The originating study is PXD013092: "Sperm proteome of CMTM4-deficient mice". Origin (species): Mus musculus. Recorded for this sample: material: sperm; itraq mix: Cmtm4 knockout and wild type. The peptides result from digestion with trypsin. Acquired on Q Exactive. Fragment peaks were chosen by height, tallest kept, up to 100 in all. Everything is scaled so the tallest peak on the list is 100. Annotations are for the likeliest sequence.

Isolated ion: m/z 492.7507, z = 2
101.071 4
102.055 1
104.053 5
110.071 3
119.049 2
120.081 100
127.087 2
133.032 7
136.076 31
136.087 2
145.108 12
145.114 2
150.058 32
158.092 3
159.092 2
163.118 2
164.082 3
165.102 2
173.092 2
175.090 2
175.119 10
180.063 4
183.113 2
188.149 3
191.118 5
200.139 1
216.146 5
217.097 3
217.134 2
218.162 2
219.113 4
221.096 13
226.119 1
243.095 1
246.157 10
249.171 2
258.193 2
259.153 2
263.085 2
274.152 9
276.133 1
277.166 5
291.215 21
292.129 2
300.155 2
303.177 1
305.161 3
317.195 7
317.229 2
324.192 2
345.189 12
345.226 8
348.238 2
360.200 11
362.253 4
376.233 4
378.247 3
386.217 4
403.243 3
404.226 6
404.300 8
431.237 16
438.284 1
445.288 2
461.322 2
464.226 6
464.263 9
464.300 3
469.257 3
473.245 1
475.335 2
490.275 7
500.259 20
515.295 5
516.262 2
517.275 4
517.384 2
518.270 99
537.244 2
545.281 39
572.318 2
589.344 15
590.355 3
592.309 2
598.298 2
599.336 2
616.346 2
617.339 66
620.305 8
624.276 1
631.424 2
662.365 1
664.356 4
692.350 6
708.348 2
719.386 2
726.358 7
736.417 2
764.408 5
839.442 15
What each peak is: 150.058 [y(1) +M], 221.096 [y(2) +A], 216.146 [b(1) +[iTRAQ4plex]-A], 317.195 [b(2) +T], 404.226 [b(3) +S], 518.270 [b(4) +N], 617.339 [b(5) +V], 764.408 [b(6) +F], 386.217 [b(3)-H2O], 500.259 [b(4)-H2O], 188.149 [a(1)], 376.233 [a(3)], 490.275 [a(4)], 589.344 [a(5)], 736.417 [a(6)], 191.118 [int(FA-CO)], 219.113 [int(FA)], 104.053 [M immonium], 120.081 [F immonium], 145.108 [cleaved tag]
Putative peptide: [iTRAQ4plex]-ATSNVFAM
Posterior probability: 99%
Mods: an iTRAQ 4-plex tag on the N-terminus
Chemical formula: C40[13C]3H69N10[15N]O13S
Calculated mass: 983.4868 Da
Explained intensity: 53%
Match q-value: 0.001
Precursor neutral mass: 983.487 Da
Specificity: one end was not made by the enzyme
Residues the ladder does not order: none